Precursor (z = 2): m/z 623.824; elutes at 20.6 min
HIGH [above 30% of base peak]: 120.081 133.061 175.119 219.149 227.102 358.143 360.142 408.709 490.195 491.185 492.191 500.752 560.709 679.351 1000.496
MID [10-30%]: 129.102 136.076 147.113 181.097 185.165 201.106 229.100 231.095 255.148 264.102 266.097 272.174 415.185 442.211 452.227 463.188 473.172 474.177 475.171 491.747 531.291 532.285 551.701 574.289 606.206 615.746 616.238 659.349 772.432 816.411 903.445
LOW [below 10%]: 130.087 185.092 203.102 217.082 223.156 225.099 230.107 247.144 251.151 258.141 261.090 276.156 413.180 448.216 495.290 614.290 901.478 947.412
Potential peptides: {"VFPSHFTQQR": 0.99}
Theoretical neutral mass: 1245.6255 Da | Explained intensity: 33% | Cleavages seen: 7 of 9 | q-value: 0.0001 | Species: Homo sapiens | Residues the ladder does not order: S4-H5
Fragment ions: 500.752 is y8 2+, 408.709 is b7 2+, 1000.496 is y8, 679.351 is y5, 175.119 is y1, 219.149 is a2, 120.081 is immonium F, 532.285 is y4, 452.227 is y7 2+, 574.289 is y9 2+, 903.445 is y7, 816.411 is b7, 491.747 is y8-H2O 2+, 247.144 is b2

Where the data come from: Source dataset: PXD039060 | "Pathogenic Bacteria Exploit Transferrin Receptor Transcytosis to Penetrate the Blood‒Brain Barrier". Material from Homo sapiens was analysed. Bacteria cross-linked to magnetic beads infected HBMECs (4 h); cells lysed by needle, bacteria-containing vesicles isolated magnetically, boiled in SDS buffer, SDS-PAGE; LC-MS/MS on Q Exactive HF, Proteome Discoverer. Experimental condition: strain: HBMEC (human brain microvascular endothelial cells). The proteins were cleaved with trypsin. Acquired on Q Exactive HF with HCD.